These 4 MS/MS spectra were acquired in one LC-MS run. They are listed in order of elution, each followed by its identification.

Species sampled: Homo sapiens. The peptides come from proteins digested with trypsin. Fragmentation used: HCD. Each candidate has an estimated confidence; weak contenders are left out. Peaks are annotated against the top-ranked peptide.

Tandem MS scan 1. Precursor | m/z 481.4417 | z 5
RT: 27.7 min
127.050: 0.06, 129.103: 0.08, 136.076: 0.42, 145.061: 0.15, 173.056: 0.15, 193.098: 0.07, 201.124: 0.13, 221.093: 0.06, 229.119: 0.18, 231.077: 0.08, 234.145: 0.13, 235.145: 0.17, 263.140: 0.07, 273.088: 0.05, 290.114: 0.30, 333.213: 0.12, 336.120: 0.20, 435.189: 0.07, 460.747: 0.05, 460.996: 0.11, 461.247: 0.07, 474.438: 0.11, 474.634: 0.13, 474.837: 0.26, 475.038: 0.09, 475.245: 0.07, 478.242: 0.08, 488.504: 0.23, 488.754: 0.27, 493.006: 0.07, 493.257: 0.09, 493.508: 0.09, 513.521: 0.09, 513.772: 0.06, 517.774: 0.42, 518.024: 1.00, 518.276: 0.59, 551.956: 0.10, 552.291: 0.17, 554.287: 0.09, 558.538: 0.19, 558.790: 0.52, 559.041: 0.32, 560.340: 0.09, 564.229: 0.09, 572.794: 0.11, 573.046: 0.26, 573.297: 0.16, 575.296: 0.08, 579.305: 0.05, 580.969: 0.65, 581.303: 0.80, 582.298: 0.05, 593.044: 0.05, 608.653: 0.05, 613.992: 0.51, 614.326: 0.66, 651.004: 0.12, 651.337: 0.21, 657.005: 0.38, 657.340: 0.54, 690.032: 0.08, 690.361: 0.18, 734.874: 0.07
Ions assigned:
| m/z | ion |
|---|---|
| 129.10 | y1-H2O |
| 136.08 | imm. Y |
| 145.06 | a2 |
| 173.06 | b2 |
| 234.15 | y2 |
| 333.21 | y3 |
| 336.12 | b3 |
| 435.19 | b4 |
| 551.96 | y15 3+ |
| 552.29 | y15 3+ 13C |
| 560.34 | y6 |
| 564.23 | b5 |
| 580.97 | y16 3+ |
| 581.30 | y16 3+ 13C |
| 613.99 | y17 3+ |
| 614.33 | y17 3+ 13C |
| 657.01 | y18 3+ |
| 657.34 | y12-H2O 2+ |
| 690.03 | y19 3+ |
| 690.36 | y19 3+ 13C |
| 734.87 | y13 2+ |
Possible sequences:
  DGYVEVSGKHEEKQQEGGIVSK (confidence 90%)
Bonds covered: 10 of 21
From protein: Heat shock protein beta-8 (HSPB8, Q9UJY1)
Neutral mass: 2402.172 Da

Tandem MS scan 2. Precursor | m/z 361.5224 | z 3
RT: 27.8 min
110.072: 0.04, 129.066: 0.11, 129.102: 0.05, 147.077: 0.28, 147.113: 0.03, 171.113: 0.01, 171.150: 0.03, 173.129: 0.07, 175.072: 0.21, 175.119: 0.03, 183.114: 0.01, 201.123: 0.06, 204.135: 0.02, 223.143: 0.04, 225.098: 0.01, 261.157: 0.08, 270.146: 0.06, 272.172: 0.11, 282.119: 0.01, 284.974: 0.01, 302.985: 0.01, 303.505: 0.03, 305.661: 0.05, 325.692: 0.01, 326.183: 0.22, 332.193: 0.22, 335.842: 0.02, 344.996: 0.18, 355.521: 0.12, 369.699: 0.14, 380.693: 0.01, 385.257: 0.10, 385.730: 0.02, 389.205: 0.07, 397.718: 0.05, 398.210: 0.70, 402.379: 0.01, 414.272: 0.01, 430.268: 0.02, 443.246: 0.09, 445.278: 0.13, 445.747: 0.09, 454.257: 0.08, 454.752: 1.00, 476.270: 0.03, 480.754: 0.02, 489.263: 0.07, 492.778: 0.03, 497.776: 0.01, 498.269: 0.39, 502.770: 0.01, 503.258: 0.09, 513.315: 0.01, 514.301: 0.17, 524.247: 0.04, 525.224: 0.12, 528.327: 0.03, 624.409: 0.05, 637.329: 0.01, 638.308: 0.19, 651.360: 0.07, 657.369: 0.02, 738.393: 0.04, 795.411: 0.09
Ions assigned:
| m/z | ion |
|---|---|
| 110.07 | imm. H |
| 147.08 | a2 |
| 171.11 | int. LG |
| 173.13 | int. SL-CO |
| 175.07 | b2 |
| 175.12 | y1 |
| 183.11 | int. SL-H2O |
| 201.12 | int. SL |
| 225.10 | int. SH |
| 270.15 | b3-H2O |
| 272.17 | y2 |
| 282.12 | int. GSH |
| 303.51 | y8 3+ |
| 326.18 | y5 2+ |
| 355.52 | precursor-H2O 3+ |
| 369.70 | y6 2+ |
| 385.26 | y3 |
| 389.21 | y7-H2O 2+ |
| 398.21 | y7 2+ |
| 445.75 | y8-H2O 2+ |
| 454.75 | y8 2+ |
| 489.26 | y9-H2O 2+ |
| 498.27 | y9 2+ |
| 514.30 | y4 |
| 651.36 | y5 |
| 738.39 | y6 |
| 795.41 | y7 |
Possible sequences:
  SSLGSHQ(deam)LPR (confidence 90%)
Bonds covered: 9 of 9
From protein: BAG family molecular chaperone regulator 3 (BAG3, O95817)
Neutral mass: 1081.545 Da

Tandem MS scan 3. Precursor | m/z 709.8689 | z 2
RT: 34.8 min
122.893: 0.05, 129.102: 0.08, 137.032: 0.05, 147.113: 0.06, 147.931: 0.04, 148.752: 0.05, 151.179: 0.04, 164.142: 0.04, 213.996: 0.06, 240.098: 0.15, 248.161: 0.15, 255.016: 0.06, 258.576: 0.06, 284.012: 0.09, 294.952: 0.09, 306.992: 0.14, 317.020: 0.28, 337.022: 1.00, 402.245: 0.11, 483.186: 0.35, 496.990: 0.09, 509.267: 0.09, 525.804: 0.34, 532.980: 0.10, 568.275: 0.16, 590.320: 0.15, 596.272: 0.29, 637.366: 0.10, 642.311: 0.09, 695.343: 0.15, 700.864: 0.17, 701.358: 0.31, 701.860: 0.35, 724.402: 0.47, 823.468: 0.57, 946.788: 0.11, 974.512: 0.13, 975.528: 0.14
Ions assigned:
| m/z | ion |
|---|---|
| 129.10 | y1-H2O |
| 147.11 | y1 |
| 240.10 | b2 |
| 248.16 | y2 |
| 483.19 | b5 |
| 509.27 | y4 |
| 525.80 | y10 2+ |
| 568.28 | a6 |
| 590.32 | y11 2+ |
| 596.27 | b6 |
| 637.37 | y5 |
| 695.34 | b7 |
| 700.86 | precursor-H2O 2+ |
| 701.36 | precursor-NH3 2+ |
| 701.86 | precursor-NH3 2+ 13C |
| 724.40 | y6 |
| 823.47 | y7 |
Possible sequences:
  (pyro)-QQEGGIVSKNFTK (confidence 99%)
Bonds covered: 9 of 12
From protein: Heat shock protein beta-8 (HSPB8, Q9UJY1)
Neutral mass: 1417.723 Da

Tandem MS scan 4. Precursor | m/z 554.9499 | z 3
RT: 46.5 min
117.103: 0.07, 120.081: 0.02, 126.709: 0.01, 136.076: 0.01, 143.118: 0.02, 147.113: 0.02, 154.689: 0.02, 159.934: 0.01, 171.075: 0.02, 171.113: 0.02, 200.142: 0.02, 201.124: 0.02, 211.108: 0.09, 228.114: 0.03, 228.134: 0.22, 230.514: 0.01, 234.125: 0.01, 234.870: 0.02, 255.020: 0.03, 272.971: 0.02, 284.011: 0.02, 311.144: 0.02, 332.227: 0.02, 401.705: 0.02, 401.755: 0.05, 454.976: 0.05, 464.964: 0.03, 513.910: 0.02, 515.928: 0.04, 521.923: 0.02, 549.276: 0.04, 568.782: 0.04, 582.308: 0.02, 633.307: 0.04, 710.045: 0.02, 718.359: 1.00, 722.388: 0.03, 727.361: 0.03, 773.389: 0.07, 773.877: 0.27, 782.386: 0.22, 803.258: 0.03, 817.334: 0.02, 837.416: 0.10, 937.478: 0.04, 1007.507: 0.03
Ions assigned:
| m/z | ion |
|---|---|
| 120.08 | imm. F |
| 143.12 | int. GL-CO |
| 147.11 | y1 |
| 171.11 | int. GL |
| 200.14 | a2 |
| 211.11 | b2-NH3 |
| 228.13 | b2 |
| 332.23 | y3 |
| 521.92 | y14 3+ |
| 549.28 | precursor-NH3 3+ |
| 568.78 | y10 2+ |
| 633.31 | y11 2+ |
| 718.36 | y13 2+ |
| 722.39 | y6 |
| 727.36 | b7 |
| 773.39 | y14-H2O 2+ |
| 773.88 | y14-NH3 2+ |
| 782.39 | y14 2+ |
| 837.42 | y7 |
| 1007.51 | y9 |
Possible sequences:
  VQGLEQ(deam)AVDNFEGKK (confidence 99%)
Bonds covered: 10 of 14
From protein: BAG family molecular chaperone regulator 3 (BAG3, O95817)
Neutral mass: 1661.828 Da